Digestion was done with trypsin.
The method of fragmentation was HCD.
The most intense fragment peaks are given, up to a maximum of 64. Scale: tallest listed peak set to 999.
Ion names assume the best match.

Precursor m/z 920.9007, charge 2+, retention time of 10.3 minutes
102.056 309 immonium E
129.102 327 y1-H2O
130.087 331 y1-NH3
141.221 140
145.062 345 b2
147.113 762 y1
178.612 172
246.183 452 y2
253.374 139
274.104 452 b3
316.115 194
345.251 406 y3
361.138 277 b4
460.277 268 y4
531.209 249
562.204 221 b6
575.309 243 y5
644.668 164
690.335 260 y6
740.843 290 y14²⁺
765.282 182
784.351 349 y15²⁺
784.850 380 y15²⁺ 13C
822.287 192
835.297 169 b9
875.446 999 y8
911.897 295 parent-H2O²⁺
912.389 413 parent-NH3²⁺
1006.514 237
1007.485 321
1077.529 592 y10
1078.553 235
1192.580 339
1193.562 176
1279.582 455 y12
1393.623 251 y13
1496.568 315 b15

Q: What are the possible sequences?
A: SGESSNSDAMGKDDDVVK, probability 99%

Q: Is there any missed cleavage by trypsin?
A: Yes, 1: after K12.